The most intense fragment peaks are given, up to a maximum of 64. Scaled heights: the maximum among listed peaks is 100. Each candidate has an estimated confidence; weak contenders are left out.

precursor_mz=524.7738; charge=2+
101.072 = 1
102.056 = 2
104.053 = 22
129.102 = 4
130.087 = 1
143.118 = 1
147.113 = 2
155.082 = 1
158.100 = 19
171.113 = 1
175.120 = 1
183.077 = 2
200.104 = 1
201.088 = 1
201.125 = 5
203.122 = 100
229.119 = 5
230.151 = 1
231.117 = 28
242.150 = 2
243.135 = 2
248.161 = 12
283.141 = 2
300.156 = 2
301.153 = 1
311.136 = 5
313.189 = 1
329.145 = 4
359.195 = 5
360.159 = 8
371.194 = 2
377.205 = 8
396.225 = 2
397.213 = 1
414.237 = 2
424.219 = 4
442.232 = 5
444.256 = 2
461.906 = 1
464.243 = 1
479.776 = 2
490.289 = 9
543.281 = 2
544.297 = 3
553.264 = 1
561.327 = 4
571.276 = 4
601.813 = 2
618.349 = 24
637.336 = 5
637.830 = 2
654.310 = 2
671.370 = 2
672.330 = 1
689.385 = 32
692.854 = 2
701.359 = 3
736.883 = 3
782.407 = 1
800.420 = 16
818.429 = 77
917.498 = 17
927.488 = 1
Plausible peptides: {"MVEAGALETK": "50%", "MVEAGAIETK": "50%"}
Measured neutral mass: 1047.533 Da
Identified fragments for the first candidate: 102.056 -> E immonium, 104.053 -> M immonium, 129.102 -> y1-H2O, 130.087 -> y1-NH3, 147.113 -> y1, 183.077 -> EA-H2O internal, 200.104 -> AGA internal, 201.088 -> EA internal, 201.125 -> VE-CO internal, 203.122 -> a2, 229.119 -> VE internal, 230.151 -> y2-H2O, 231.117 -> b2, 242.150 -> GAL internal, 243.135 -> LE internal, 248.161 -> y2, 300.156 -> VEA internal, 313.189 -> AGAL internal, 329.145 -> EAGA internal, 359.195 -> y3-H2O, 360.159 -> b3, 371.194 -> GALE internal, 377.205 -> y3, 490.289 -> y4, 544.297 -> y5-NH3, 561.327 -> y5, 618.349 -> y6, 671.370 -> y7-H2O, 689.385 -> y7, 800.420 -> y8-H2O, 818.429 -> y8, 917.498 -> y9

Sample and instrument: The study's record names Nitratidesulfovibrio vulgaris str. Hildenborough and Methanococcus maripaludis S2. Sample details: material: whole cells; medium: CCMA medium, anaerobic, 37 °C; time: stationary phase. The protease used was trypsin. Which instrument and fragmentation? Orbitrap Exploris 480 and HCD.